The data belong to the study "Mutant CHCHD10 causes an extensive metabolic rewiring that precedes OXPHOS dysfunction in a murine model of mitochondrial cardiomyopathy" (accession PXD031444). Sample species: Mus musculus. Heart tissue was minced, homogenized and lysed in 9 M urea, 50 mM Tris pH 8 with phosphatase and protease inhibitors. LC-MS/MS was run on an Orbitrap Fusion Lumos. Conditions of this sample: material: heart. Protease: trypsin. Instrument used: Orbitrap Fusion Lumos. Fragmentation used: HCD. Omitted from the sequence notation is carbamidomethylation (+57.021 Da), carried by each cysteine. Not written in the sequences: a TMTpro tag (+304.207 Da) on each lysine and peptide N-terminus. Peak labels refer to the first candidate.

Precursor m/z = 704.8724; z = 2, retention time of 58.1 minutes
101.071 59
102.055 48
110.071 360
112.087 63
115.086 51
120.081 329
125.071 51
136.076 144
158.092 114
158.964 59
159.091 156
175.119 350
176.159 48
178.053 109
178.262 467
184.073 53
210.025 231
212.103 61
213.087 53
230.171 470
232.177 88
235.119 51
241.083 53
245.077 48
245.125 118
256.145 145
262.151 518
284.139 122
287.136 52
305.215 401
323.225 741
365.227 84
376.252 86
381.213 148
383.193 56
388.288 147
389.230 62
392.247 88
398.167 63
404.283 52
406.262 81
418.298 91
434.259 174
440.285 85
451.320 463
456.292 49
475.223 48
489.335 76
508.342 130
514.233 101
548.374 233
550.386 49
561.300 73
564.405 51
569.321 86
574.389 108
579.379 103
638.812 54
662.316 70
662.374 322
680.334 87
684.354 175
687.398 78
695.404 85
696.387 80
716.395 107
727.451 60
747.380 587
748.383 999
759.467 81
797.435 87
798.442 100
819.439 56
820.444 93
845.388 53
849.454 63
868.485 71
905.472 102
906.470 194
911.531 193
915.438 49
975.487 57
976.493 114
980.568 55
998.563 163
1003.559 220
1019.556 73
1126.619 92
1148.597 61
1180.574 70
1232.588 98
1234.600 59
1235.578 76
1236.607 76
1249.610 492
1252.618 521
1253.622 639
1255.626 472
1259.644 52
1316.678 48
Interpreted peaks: y1 = 175.119, y2 = 262.151, y5 = 561.300, y6 = 747.380, y8 = 975.487, b1 = 434.259, b3 = 662.374, b5 = 905.472, y1-NH3 = 158.092, y2-NH3 = 245.125, y7-NH3 = 845.388, a1 = 406.262, immonium E = 102.055, immonium R-NH3 = 112.087, immonium W = 159.091, intact tag = 305.215
Proposed sequence: ELDWGIESR
Confidence: 0.98
Modifications: only the fixed ones
Molecular formula: C56[13C]7H98N14[15N]2O20
Monoisotopic mass: 1407.7319 Da
Precursor error: -1.2 ppm
Intensity explained: 21%
Bond coverage: 6 of 8
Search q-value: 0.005
From protein: Caspase recruitment domain-containing protein 19 (Card19, Q9D1I2)
Taxon: Mus musculus
Order not fixed by the main ion series: L2-D3, I6-E7